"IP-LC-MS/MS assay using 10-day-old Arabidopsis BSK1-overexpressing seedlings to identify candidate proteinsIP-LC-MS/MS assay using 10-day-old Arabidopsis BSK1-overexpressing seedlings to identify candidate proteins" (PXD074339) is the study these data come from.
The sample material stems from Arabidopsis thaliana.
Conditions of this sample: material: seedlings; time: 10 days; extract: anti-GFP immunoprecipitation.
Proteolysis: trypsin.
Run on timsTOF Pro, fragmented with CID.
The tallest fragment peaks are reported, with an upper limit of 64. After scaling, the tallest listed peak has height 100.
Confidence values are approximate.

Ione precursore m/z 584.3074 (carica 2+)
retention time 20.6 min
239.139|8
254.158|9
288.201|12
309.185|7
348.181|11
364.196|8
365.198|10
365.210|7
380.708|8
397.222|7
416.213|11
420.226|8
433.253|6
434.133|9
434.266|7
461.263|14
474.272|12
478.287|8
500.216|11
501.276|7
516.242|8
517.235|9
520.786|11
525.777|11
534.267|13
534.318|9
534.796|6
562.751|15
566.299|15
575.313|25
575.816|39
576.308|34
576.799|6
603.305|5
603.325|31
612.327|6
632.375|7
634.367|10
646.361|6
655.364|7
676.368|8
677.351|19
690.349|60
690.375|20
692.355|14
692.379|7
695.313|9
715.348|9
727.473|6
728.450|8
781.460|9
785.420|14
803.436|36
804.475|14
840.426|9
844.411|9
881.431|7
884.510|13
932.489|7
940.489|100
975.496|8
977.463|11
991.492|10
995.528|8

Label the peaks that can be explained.
288.201 y2, 365.198 b3, 461.263 b4-NH3, 474.272 y4, 478.287 b4, 575.313 parent-H2O++, 603.305 y5, 690.349 y6, 785.420 y7-H2O, 803.436 y7, 940.489 y8, 975.496 b9-H2O

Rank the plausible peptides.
{"QVHLSEGEIR": 0.99}

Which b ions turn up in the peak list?
b3 and b4.

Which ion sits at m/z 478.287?
The ion observed at m/z 478.287 is b4. It represents the first 4 residues (QVHL), charge 1+.

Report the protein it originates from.
Serine/threonine-protein phosphatase PP1 isozyme 1 (TOPP1, P30366), residues 40 to 49.